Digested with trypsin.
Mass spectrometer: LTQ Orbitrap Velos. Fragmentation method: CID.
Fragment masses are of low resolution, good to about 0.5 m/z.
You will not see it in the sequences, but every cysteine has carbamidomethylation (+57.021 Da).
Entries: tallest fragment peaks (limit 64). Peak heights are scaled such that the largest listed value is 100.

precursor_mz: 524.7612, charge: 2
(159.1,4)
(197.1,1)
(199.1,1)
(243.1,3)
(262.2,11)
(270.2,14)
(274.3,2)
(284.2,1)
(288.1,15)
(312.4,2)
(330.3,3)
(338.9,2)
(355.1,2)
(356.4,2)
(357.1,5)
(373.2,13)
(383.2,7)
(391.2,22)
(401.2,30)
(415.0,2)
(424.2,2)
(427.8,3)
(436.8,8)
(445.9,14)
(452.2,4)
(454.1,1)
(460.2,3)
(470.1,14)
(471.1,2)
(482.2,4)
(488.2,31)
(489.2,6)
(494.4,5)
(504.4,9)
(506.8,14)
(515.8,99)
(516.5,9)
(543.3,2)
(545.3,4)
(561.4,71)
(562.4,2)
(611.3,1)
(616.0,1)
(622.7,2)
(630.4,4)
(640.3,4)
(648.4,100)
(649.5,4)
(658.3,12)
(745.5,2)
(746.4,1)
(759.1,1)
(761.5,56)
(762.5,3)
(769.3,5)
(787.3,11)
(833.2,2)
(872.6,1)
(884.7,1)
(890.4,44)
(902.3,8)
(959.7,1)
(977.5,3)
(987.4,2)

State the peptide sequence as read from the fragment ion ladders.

The precursor at m/z 524.7612 with charge 2+ has a neutral mass of 1047.508 Da.

y ions in order from the C-terminus, measured from water plus a proton (19.018):
y2 262.2: +243.2 = a mass that would fit D + K/Q, or E + N, or G + W, or R + S
y3 391.2: +129.0 = E
y4 504.4: +113.2 = L/I
y5 561.4: +57.0 = G
y6 648.4: +87.0 = S
y7 761.5: +113.1 = L/I
y8 890.4: +128.9 = E
y9 977.5: +87.1 = S
From: last y ion; to: whole peptide (MH+); difference: 71.0 = A

b series | from N-terminus | start H+ (1.007):
b2 159.1: +158.1 = a mass that would fit A + S, or G + T
b3 288.1: +129.0 = E
b4 401.2: +113.1 = L/I
b5 488.2: +87.0 = S
b6 545.3: +57.1 = G
b7 658.3: +113.0 = L/I
b8 787.3: +129.0 = E
b9 902.3: +115.0 = D
What is left from the last b ion to MH+ less water: 128.2 = K/Q

It matches ASELSGLEDK, which is 1047.508 Da by calculation. These steps cannot tell L from I or K from Q.

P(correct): 0.99
Annotation:
ion	m/z
y2 +DK	262.2
y3 +E	391.2
y4 +L	504.4
y5 +G	561.4
y6 +S	648.4
y7 +L	761.5
y8 +E	890.4
y8^2+	445.9
y9 +S	977.5
b2 +AS	159.1
b3 +E	288.1
b4 +L	401.2
b5 +S	488.2
b6 +G	545.3
b7 +L	658.3
b8 +E	787.3
b9 +D	902.3
y5-H2O	543.3
y8-H2O^2+	436.8
b3-H2O	270.2
b4-H2O	383.2
b5-H2O	470.1
b7-H2O	640.3
b8-H2O	769.3
a5	460.2
a4 or y3-H2O	373.2
precursor-H2O^2+	515.8
b5-H2O M+1	471.1
y5 M+1	562.4
y6 M+1	649.5
y7 M+1	762.5